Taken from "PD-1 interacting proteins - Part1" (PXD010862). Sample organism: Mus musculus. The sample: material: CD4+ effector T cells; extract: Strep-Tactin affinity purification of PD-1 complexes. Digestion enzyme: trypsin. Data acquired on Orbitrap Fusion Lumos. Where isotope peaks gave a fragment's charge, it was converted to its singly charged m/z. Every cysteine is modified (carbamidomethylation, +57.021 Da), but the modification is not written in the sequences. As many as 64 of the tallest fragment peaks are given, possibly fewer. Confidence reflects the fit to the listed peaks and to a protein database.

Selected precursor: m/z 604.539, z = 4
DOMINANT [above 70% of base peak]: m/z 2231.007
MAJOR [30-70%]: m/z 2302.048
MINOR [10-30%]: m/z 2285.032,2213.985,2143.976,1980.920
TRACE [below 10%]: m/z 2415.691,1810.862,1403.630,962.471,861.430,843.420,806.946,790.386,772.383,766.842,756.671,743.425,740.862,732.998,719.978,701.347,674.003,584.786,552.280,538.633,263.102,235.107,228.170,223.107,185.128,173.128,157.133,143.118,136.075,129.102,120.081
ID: LASYLDKVQALEEANNDLENK + a calcium ion in place of two protons (+37.947 Da) (site open)
Certainty: 40%
Other contenders: none of these, probability 60%
Neutral mass: 2414.127 Da
Identified fragments: [(2231.01, "y(19)"), (2302.05, "y(20)"), (2143.98, "y(18)"), (2213.99, "y(19)-NH3"), (2285.03, "y(20)-NH3"), (1980.92, "y(17)"), (157.13, "a(2)"), (185.13, "b(2)"), (129.10, "y(1)-H2O"), (136.08, "immonium Y"), (228.17, "int. KV")]